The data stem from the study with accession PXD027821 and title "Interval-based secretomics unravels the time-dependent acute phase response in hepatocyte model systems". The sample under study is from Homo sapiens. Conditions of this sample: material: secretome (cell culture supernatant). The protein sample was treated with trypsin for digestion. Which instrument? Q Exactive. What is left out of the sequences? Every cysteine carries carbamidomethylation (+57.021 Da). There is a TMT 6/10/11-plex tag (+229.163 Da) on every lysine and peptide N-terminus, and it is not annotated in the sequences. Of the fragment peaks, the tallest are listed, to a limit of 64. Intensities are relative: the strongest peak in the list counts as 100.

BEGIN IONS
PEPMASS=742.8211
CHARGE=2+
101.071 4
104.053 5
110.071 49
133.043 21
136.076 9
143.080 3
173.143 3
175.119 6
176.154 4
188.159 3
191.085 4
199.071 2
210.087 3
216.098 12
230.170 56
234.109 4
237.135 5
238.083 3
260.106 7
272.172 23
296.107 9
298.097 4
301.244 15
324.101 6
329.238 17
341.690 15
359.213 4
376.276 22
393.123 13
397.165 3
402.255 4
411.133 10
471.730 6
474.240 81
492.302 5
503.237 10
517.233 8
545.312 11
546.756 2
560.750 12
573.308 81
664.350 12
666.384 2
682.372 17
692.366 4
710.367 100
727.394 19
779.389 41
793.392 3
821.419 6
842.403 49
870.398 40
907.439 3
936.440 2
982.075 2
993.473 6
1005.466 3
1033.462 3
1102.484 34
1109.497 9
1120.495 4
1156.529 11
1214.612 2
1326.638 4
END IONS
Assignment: EDVHCYSMQS, 99%
Modified residues: only the fixed ones | Elemental formula: C58[13C]4H94N15[15N]O22S2 | Bonds covered: 8 of 9 | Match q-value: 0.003 | Residues whose order the peaks leave open: Q9-S10
Identified fragments:
101.07 → imm. Q
104.05 → imm. M
110.07 → imm. H
133.04 → imm. C(cam)
136.08 → imm. Y
216.10 → y2-H2O
230.17 → whole tag
234.11 → y2
237.14 → int(VH)
260.11 → int(MQ)
296.11 → int(CY-CO)
298.10 → int(HC)
324.10 → int(CY)
359.21 → b1
393.12 → int(CYS-H2O)
397.17 → int(VHC)
411.13 → int(CYS)
474.24 → b2
517.23 → b6^2+
545.31 → a3
560.75 → b7^2+
573.31 → b3
682.37 → a4
710.37 → b4
842.40 → a5
870.40 → b5
1005.47 → a6
1033.46 → b6
1102.48 → b7-H2O
1120.50 → b7